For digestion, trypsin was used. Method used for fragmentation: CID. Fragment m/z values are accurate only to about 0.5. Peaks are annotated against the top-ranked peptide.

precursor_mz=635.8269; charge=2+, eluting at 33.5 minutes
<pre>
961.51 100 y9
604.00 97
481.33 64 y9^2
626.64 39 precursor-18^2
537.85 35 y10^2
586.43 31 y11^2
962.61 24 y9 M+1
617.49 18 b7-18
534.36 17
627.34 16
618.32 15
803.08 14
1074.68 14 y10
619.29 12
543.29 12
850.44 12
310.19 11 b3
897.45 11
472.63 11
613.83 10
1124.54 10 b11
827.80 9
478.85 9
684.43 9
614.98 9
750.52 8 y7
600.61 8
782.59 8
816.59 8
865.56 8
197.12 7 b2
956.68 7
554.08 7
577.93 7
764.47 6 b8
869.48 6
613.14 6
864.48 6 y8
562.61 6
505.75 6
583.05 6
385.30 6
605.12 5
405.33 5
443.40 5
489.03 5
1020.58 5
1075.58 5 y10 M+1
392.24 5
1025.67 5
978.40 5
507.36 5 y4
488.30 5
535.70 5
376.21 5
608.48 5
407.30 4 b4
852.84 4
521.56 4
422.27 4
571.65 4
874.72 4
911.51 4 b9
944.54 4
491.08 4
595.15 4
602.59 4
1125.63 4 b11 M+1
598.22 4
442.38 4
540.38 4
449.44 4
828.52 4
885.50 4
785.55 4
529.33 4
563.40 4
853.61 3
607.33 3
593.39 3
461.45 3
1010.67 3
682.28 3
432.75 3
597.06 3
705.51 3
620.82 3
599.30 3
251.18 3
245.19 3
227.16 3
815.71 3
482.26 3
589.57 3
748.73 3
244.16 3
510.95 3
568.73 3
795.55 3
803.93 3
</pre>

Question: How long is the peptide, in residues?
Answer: It contains 12 residues.

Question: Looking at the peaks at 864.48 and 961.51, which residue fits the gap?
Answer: Gap 97.03: proline (P), residue mass 97.05.

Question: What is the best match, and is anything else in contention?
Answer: VPLPNGGEM(+15.99)NVK, 99%